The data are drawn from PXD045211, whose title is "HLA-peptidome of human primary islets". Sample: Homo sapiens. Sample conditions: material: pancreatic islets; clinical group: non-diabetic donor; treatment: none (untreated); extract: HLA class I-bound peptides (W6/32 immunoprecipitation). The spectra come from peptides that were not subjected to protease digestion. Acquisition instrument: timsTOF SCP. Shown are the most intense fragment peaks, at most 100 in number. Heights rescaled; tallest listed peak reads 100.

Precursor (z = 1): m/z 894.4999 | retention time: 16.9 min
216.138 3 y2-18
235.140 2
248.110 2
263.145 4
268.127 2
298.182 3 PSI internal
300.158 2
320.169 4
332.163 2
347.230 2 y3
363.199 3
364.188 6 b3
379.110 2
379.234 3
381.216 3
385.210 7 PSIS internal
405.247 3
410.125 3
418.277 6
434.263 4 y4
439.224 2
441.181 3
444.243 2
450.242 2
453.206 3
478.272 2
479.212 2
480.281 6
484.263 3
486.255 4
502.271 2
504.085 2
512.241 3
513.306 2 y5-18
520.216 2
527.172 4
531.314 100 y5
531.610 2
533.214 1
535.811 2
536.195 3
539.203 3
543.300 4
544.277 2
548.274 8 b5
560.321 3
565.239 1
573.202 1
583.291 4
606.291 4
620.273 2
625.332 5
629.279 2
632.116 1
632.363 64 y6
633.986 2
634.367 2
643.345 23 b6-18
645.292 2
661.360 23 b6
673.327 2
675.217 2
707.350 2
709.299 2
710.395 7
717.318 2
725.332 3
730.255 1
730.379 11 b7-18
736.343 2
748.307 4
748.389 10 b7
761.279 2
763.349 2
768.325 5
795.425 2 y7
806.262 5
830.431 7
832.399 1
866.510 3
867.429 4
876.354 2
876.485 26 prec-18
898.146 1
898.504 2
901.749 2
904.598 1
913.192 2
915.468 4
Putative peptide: VYTPSISK [99%]
Modifications: none
Cleavages seen: 7 of 7
Source protein: Threonylcarbamoyladenosine tRNA methylthiotransferase (CDKAL1, Q5VV42)
Taxon: Homo sapiens